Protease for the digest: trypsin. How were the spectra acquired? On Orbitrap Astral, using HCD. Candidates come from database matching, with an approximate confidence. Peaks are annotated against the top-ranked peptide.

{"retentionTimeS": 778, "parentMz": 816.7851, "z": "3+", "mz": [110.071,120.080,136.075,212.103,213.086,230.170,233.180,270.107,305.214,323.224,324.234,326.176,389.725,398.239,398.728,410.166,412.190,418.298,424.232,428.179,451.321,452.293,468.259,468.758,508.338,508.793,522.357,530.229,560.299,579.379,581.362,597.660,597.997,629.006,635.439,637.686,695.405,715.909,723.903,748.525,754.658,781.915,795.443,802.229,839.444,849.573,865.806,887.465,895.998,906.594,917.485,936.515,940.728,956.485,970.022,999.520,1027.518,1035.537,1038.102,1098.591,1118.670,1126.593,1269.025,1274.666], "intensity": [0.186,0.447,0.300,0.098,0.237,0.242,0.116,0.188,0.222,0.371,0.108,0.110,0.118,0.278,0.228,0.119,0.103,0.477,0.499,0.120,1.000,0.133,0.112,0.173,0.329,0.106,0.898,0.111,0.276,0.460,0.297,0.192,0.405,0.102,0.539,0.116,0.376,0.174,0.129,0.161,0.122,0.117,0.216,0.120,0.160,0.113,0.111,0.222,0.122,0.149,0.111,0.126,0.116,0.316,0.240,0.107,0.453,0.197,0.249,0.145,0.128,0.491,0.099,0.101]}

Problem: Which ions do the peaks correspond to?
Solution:
451.321: y1+
522.357: y2+
635.439: y3+
748.525: y4+
849.573: y5+
906.594: y6+
1118.670: y8+
418.298: b1+
581.362: b2+
695.405: b3+
956.485: b5+
1027.518: b6+
1126.593: b7+
999.520: a6+
1098.591: a7+
213.086: internal-PD
270.107: internal-GPD
120.080: immonium F
136.075: immonium Y
305.214: whole tag

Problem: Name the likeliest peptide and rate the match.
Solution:
1. [+304.2071]-LYNTC[+57.0215]AVFGPDGTLLAK[+304.2071] (prob. 99%)

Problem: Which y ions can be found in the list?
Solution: y1, y2, y3, y4, y5, y6 and y8.